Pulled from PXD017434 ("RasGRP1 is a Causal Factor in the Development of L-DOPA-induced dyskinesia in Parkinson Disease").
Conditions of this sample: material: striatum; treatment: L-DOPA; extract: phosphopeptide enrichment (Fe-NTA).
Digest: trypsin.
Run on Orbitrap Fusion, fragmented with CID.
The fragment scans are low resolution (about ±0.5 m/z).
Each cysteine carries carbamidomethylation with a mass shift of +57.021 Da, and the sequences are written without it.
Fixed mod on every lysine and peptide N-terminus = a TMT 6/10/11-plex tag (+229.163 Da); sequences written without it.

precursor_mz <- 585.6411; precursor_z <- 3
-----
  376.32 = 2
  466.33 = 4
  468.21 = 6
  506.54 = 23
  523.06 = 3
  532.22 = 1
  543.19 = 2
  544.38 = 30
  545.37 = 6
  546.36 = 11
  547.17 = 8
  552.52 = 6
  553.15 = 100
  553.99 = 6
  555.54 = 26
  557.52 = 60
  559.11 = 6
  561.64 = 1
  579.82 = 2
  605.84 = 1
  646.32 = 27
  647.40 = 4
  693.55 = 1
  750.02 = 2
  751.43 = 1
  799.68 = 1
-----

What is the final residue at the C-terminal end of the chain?
K, lysine.

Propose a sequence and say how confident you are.
DVSDERLS[+79.9663]PAK (confidence 0.99)

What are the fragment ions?
376.32: y1, 466.33: b6(2+), 506.54: y7-H3PO4(2+), 523.06: b7(2+), 544.38: y3, 545.37: y3 iso1, 546.36: y7-H2O(2+), 553.15: precursor-H3PO4(3+), 555.54: y7(2+), 557.52: b8-H3PO4(2+), 646.32: b4, 647.40: b4 iso1

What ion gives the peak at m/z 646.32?
mz=646.32; ion=b4; description=the first 4 residues (DVSD), charge 1+

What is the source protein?
Microtubule-associated protein 1B (Map1b, P14873), residues 1240 to 1250.

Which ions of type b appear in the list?
b4, b6 and b7.